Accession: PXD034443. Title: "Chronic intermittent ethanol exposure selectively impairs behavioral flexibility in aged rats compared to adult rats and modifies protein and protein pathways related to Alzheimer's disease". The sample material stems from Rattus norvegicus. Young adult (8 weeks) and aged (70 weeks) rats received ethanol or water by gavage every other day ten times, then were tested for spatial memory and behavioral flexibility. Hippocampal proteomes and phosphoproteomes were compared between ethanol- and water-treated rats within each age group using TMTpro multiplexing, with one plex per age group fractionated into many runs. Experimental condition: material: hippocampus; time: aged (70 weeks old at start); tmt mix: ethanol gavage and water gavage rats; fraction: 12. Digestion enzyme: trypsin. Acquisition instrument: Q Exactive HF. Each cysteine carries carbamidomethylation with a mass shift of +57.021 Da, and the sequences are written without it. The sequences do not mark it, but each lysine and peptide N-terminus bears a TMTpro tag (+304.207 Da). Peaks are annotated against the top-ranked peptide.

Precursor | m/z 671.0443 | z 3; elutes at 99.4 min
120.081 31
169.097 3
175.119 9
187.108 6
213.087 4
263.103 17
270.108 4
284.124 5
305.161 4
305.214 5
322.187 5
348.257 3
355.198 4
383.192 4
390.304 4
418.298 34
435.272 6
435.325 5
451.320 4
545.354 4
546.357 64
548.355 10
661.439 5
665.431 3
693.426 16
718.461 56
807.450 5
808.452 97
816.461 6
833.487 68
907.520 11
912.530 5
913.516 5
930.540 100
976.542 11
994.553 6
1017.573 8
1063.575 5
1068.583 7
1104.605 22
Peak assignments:
- y1 +R, 175.119
- y2 +F, 322.187
- y3 +L, 435.272
- y4 +L, 548.355
- y5 +I, 661.439
- y6 +G, 718.461
- y7 +N(+0.98), 833.487
- y8 +P, 930.540
- y9 +S, 1017.573
- y10 +S, 1104.605
- b1 +L, 418.298
- b2 +Q, 546.357
- b3 +F, 693.426
- b4 +D, 808.452
- b5 +V, 907.520
- b6 +S, 994.553
- y2-NH3, 305.161
- y7-NH3, 816.461
- y8-NH3, 913.516
- b6-H2O, 976.542
- b7-H2O, 1063.575
- a1, 390.304
- a3, 665.431
- internal-VS-H2O, 169.097
- internal-VS, 187.108
- internal-PN(+0.98), 213.087
- internal-FD, 263.103
- internal-PN(+0.98)G, 270.108
- internal-PN(+0.98)GI, 383.192
- immonium F, 120.081
- cleaved tag, 305.214
Candidate sequences: {"LQFDVSSPN(+0.98)GILLFR": "secure"}
Mods: deamidation on N9 | Mass error: +0.0 ppm | Source protein: Exportin 7 (Xpo7, F1LQM9) | Taxon: Rattus norvegicus | Observed mass: 2010.111 Da | Stretches of unproven order: none